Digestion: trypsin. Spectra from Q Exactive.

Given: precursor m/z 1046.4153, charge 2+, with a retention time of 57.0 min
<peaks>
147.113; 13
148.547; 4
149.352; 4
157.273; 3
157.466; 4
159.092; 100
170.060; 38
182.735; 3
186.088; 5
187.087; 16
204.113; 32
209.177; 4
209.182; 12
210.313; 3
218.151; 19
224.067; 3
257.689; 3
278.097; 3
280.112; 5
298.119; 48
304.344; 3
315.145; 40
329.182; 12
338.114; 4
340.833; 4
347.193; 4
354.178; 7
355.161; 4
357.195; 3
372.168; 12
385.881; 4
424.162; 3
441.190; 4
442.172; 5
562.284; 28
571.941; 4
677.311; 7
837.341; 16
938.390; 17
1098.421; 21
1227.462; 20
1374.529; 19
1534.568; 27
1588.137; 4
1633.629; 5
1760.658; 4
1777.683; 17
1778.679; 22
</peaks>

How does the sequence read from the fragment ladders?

The precursor's neutral mass is 2090.816 Da, given m/z 1046.4153 and charge 2+.

y series (read from the C-terminus; start 19.018, water plus a proton):
y1 147.113: +128.095 = K
y2 218.151: +71.038 = A
y3 347.193: +129.042 = E
y5 562.284: +215.091 = a gap consistent with N + T, or Q + S
y6 677.311: +115.027 = D
y7 837.341: +160.030 = C(+57.02)
y8 938.390: +101.049 = T
y9 1098.421: +160.031 = C(+57.02)
y10 1227.462: +129.041 = E
y11 1374.529: +147.067 = F
y12 1534.568: +160.039 = C(+57.02)
y13 1633.629: +99.061 = V
y15 1777.683: +144.054 = a gap consistent with G + S
Difference between MH+ and the last y ion: 314.14 = a gap consistent with Q + W

b series (read from the N-terminus; start 1.007, a proton):
b2 315.145: +314.138 = a gap consistent with Q + W
b3 372.168: +57.023 = G

The complement of y 1633.629 lies 87.03 from b 372.168: S

What the steps support is [gap 314.138]GSVC[Carbamidomethyl]FEC[Carbamidomethyl]TC[Carbamidomethyl]D[gap 215.091]EAK; they leave the rest open.

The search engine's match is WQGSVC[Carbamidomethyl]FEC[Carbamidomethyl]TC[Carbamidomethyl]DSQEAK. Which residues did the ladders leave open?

- WQ: calculated 314.138, observed 314.138
- SQ: calculated 215.091, observed 215.091
The peptide's calculated mass is 2090.813 Da.

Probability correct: 0.99
Ions assigned: y1 (147.113) | y2 (218.151) | y3 (347.193) | y5 (562.284) | y6 (677.311) | y7 (837.341) | y8 (938.390) | y9 (1098.421) | y10 (1227.462) | y11 (1374.529) | y12 (1534.568) | y13 (1633.629) | y15 (1777.683) | b2 (315.145) | b3 (372.168) | y3-H2O (329.182) | y15-NH3 (1760.658) | b2-NH3 (298.119) | b4-H2O (441.190) | b4-NH3 (442.172) | internal QG (186.088) | Imm-W (159.092) | y15 M+1 (1778.679)